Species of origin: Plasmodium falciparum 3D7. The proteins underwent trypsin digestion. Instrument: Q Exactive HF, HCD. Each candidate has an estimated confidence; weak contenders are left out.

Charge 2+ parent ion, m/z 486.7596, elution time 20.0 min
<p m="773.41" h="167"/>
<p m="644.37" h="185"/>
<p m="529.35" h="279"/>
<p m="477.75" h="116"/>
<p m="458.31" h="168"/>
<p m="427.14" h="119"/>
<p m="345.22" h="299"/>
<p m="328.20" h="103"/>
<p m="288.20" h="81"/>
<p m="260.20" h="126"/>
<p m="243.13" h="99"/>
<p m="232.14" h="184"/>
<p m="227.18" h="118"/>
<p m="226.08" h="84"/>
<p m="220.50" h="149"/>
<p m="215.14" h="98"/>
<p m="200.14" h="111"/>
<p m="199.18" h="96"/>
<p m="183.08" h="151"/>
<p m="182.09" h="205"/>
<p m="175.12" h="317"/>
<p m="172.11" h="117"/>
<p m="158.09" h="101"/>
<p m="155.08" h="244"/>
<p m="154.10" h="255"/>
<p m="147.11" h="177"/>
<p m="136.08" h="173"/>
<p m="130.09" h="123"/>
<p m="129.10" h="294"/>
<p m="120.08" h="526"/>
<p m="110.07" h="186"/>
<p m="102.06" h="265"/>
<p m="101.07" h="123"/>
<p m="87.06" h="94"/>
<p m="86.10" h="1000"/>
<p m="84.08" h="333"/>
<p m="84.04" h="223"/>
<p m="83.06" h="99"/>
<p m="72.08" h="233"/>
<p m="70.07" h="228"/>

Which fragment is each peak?
175.12,y(1)
232.14,y(2)
345.22,y(3)
458.31,y(4)
529.35,y(5)
644.37,y(6)
773.41,y(7)
158.09,y(1)-17
328.20,y(3)-17
182.09,b(2)-18
183.08,b(2)-17
427.14,b(4)-17
101.07,a(1)
172.11,a(2)
477.75,parent-18^2
199.18,IL-28 internal
227.18,IL internal
84.04,imm(E-18)
86.10,imm(L/I)
102.06,imm(E)

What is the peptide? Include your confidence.
QAEDAILGR, probability 99%